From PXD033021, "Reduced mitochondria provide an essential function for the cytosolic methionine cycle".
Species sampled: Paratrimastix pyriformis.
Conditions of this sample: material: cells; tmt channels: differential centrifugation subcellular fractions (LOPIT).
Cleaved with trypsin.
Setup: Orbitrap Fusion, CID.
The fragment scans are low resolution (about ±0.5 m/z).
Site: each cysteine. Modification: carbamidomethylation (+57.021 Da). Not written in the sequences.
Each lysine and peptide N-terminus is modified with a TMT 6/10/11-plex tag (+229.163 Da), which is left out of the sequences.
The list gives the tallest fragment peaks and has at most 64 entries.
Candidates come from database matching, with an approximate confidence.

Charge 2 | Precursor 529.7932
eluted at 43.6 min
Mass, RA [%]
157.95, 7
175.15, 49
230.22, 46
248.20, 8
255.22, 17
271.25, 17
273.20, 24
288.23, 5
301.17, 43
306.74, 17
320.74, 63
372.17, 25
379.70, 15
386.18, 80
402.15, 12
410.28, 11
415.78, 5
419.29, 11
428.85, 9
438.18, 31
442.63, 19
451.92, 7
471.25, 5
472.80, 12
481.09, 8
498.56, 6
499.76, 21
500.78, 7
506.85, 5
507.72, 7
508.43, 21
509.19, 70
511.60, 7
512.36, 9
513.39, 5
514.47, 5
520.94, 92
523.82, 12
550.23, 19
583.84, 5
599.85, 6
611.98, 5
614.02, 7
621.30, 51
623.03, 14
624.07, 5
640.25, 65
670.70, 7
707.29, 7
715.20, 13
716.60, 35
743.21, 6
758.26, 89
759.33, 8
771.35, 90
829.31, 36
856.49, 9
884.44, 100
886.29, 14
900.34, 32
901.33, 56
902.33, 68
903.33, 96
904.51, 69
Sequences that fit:
* AHAMMLR (0.99)
Calculated mass: 1057.5728 Da | Matched intensity: 56% | Backbone bonds with an ion: 6 of 6 | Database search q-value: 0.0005 | From protein: Cullin-associated NEDD8-dissociated protein 1 (PAPYR_1660, A0ABQ8UUC3) | Measured neutral mass: 1057.572 Da
Annotation: {"y(1)-17": 157.95, "y(1)": 175.15, "y(2)-17": 271.25, "a(1)": 273.20, "y(2)": 288.23, "b(1)": 301.17, "b(4)^2": 320.74, "y(6)^2": 379.70, "b(5)^2": 386.18, "y(3)-17": 402.15, "a(2)": 410.28, "y(3)": 419.29, "b(2)": 438.18, "a(3)": 481.09, "b(3)": 509.19, "p-18^2": 520.94, "y(4)": 550.23, "y(5)": 621.30, "b(4)": 640.25, "y(6)": 758.26, "y(6) M+1": 759.33, "b(5)": 771.35, "b(6)": 884.44}